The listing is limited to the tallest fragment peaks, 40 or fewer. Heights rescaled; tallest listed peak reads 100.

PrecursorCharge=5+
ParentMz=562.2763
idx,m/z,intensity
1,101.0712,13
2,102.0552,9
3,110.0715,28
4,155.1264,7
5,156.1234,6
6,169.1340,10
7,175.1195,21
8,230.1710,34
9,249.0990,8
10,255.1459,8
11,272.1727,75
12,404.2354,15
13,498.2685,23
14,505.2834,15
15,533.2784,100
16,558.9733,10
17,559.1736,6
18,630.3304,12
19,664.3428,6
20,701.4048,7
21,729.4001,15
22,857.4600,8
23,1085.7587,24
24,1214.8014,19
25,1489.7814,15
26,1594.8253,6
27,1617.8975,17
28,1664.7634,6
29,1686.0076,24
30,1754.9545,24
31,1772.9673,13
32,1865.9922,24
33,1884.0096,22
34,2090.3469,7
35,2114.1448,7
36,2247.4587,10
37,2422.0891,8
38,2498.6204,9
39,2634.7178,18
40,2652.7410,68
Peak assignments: 101.0712 = immonium Q, 102.0552 = immonium E, 110.0715 = immonium H, 175.1195 = y1, 230.1710 = intact tag, 255.1459 = y2-NH3, 272.1727 = y2, 404.2354 = b2, 498.2685 = y4, 505.2834 = a3, 533.2784 = b3, 630.3304 = b4, 664.3428 = y6-H3PO4, 701.4048 = a5, 729.4001 = b5, 857.4600 = b6
Assignment: [TMT6plex]-SSEPVQHEES[Phospho]IRK[TMT6plex]PS[Phospho]PEPR
ID confidence: confident
Formula: C108[13C]8H191N31[15N]2O43P2
Precursor error: -0.2 ppm
Intensity explained: 51%
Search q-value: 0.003
Protein match: Tight junction protein 2 (TJP2, Q9UDY2)
Location: 952-970
Protein's organism: Homo sapiens
Stretches of unproven order: S1-S2, H7-S15, P16-E17

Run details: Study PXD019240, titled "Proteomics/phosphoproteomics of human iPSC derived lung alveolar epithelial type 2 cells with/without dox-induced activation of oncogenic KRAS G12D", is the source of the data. The sample comes from Homo sapiens. The digesting enzyme was trypsin. What were the spectra measured on? Q Exactive HF-X. Where isotope peaks gave a fragment's charge, it was converted to its singly charged m/z.